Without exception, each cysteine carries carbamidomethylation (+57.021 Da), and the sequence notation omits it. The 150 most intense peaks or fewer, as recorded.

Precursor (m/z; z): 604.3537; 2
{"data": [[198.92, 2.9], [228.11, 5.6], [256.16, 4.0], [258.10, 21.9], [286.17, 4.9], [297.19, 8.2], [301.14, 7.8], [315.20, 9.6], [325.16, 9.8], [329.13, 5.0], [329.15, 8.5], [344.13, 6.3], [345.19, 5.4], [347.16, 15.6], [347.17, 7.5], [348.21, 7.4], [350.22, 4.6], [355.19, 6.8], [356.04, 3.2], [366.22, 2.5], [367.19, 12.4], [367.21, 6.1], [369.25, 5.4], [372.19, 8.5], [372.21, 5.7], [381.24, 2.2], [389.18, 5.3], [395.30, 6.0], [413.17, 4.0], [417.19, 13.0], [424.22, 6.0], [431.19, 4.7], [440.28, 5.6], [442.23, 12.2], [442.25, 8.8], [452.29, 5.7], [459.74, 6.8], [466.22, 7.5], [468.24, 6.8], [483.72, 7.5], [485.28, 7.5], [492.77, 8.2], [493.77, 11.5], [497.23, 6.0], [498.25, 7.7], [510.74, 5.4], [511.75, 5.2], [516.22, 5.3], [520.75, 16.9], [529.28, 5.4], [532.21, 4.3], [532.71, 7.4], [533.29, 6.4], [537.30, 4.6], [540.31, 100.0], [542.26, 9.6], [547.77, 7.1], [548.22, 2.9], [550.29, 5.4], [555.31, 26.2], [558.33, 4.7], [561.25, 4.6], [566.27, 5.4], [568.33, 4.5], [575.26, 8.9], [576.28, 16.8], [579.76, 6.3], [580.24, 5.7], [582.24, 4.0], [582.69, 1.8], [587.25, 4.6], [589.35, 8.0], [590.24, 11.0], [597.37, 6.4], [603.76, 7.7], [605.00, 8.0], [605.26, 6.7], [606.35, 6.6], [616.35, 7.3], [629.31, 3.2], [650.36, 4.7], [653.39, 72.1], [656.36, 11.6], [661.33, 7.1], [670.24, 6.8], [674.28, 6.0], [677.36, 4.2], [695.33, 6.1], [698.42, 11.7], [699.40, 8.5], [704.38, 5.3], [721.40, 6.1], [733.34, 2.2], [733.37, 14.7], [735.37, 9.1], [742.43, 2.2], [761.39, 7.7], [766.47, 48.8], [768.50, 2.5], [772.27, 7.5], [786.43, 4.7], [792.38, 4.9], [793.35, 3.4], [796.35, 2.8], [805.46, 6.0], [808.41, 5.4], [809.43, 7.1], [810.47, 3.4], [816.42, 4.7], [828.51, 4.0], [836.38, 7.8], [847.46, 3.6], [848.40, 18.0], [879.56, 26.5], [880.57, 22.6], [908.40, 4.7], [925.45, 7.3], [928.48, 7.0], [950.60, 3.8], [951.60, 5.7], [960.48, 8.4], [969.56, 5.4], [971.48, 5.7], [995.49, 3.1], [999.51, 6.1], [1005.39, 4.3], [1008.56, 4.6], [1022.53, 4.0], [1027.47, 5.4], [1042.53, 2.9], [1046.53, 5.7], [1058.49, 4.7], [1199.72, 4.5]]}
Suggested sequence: ADAAILIGPAPAK (99%)
Elemental formula: C55H94N14O16 | Source protein: Methylcrotonyl-CoA carboxylase biotin-containing subunit (CCNA_02250, A0A0H3C9X8) | Protein positions: 45-57 | Observed mass: 1206.693 Da | Specificity: one end was not made by the enzyme
What each peak is:
- y(6), 540.31
- y(7), 653.39
- y(8), 766.47
- y(9), 879.56
- b(6), 555.31
- y(9) iso1, 880.57
- b(3), 258.10
- b(5), 442.23
- y(3), 315.20
- b(4), 329.15
- b(5)-18, 424.22
- y(9)^2, 440.28
- internal-AAIL, 369.25
- b(6)-18, 537.30
- y(10), 950.60

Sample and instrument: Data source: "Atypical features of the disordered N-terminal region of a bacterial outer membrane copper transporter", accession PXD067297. Species: Caulobacter vibrioides NA1000. Conditions of this sample: strain: NA1000; medium: PYE. The digestion used trypsin. What were the spectra measured on? timsTOF Pro.